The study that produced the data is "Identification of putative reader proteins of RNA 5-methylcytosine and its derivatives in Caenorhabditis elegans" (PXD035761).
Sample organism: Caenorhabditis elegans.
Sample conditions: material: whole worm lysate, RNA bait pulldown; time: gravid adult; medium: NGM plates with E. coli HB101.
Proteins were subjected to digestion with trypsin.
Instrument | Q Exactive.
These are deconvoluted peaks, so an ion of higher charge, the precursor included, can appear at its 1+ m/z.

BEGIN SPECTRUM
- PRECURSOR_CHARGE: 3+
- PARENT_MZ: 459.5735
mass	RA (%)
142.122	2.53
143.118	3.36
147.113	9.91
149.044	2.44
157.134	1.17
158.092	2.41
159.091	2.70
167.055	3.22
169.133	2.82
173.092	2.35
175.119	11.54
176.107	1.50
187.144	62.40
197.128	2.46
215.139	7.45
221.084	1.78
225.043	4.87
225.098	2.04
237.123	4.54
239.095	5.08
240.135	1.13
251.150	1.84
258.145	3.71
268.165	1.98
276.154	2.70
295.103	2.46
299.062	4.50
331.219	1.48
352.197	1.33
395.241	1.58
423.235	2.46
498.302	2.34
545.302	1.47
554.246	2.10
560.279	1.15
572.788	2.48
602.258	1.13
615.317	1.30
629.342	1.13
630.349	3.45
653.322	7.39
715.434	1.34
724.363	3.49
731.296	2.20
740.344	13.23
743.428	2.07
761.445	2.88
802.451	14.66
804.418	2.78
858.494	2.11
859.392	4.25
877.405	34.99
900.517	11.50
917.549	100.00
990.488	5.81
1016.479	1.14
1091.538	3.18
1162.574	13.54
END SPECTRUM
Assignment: TLATIHSVDYEK
ID confidence: high
Mods: none
Chemical formula: C61H97N15O21
Calculated monoisotopic mass: 1375.6983 Da
Error: +0.2 ppm
Bonds covered: 8 of 11
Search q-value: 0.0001
Source protein: Acyl-CoA dehydrogenase family member 11 (acds-10, O01590)
Neutral mass: 1375.699 Da
Residues whose order the peaks leave open: T1-L2, S7-V8, D9-Y10
Peak annotations: 147.11 is y1, 173.09 is AT internal, 187.14 is a2, 197.13 is b2-H2O, 215.14 is b2, 225.10 is HS internal, 251.15 is IH internal, 258.15 is y2-H2O, 268.17 is b3-H2O, 276.15 is y2, 352.20 is TIH internal, 423.24 is ATIH internal, 554.25 is y4, 572.79 is y10-H2O 2+, 740.34 is y6, 859.39 is y7-H2O, 877.41 is y7, 990.49 is y8, 1091.54 is y9, 1162.57 is y10